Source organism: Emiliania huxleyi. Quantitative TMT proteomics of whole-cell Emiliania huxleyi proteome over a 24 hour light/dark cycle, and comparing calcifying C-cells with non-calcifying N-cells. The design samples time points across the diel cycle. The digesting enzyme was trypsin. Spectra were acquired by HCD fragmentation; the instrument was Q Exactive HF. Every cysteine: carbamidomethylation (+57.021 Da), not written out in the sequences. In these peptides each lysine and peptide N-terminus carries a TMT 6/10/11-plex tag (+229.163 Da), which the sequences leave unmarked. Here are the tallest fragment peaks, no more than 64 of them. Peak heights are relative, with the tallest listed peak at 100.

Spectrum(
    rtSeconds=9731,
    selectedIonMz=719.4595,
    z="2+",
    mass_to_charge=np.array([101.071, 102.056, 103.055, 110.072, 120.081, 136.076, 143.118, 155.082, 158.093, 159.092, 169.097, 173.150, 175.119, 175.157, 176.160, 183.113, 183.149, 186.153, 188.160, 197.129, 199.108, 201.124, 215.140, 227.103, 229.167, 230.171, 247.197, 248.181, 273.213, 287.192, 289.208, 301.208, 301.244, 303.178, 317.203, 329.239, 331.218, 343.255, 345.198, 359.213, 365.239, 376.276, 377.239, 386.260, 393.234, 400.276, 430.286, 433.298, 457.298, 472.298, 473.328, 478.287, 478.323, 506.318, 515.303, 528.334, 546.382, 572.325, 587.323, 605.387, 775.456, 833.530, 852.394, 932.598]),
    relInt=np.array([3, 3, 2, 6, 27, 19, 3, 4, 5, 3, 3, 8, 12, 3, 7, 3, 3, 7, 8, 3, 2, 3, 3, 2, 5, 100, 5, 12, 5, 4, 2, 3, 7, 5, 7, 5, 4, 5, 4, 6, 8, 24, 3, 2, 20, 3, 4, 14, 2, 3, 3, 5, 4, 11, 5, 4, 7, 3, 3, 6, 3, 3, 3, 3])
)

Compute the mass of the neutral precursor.
By the relation M = (m/z − 1.00728) × 2, M is 1436.904 Da.

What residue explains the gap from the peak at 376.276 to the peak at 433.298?
The gap comes to 57.022. The residue that fits is glycine (G), residue mass 57.021.

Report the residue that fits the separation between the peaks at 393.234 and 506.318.
Spacing 113.084 -> leucine or isoleucine (L/I), residue mass 113.084.

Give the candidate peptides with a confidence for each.
YIVSTVIGK
Posterior probability: 99%

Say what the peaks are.
- y1 +K, 376.276
- y2 +G, 433.298
- y3 +I, 546.382
- y6 +STV, 833.530
- y7 +V, 932.598
- b1 +Y, 393.234
- b2 +I, 506.318
- b3 +V, 605.387
- b5-H2O, 775.456
- a1, 365.239
- a2, 478.323
- Imm-Y, 136.076
- tag ion, 230.171